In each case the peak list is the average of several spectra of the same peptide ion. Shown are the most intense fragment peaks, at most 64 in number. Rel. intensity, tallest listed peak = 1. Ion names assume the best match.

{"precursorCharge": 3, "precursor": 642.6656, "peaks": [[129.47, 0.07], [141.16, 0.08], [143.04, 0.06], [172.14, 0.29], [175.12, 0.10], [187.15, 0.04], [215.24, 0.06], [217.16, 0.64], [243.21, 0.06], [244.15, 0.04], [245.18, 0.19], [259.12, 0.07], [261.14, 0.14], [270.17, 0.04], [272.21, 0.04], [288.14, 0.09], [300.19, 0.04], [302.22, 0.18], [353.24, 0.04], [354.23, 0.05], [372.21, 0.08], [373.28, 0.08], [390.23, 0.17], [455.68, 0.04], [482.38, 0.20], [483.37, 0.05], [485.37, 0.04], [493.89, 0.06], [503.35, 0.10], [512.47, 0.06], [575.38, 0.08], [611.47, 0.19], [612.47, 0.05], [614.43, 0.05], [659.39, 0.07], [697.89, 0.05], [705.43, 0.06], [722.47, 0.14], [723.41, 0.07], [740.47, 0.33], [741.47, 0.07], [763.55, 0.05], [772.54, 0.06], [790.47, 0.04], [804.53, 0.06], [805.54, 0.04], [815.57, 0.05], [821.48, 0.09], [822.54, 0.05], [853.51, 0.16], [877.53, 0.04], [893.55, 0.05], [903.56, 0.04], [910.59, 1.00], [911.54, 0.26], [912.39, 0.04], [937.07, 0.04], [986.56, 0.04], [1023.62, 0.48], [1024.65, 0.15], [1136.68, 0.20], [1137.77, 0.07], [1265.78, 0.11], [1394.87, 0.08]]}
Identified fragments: 175.12: y1, 288.14: y2, 482.38: y4, 611.47: y5, 740.47: y6, 853.51: y7, 910.59: y8, 1023.62: y9, 512.47: y9²⁺, 1136.68: y10, 1265.78: y11, 1394.87: y12, 697.89: y12²⁺, 763.55: y13²⁺, 245.18: b2, 302.22: b3, 790.47: b7, 903.56: b8, 270.17: y2-H2O, 722.47: y6-H2O, 893.55: y8-NH3, 217.16: a2, 373.28: a4, 503.35: y9-H2O²⁺ or y13-H2O³⁺, 483.37: y4+i, 612.47: y5+i, 741.47: y6+i, 911.54: y8+i, 1024.65: y9+i, 1137.77: y10+i
Sequences that fit:
1. MLGVMEELLGLEEGHIR: firm, 99%
Formula: C83H140N22O26S2
Theoretical neutral mass: 1924.9751 Da
Bond coverage: 14 of 16

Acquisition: Organism of origin: Zea mays. Fragmentation by HCD. MS2 resolution: low (0.5 m/z tolerance).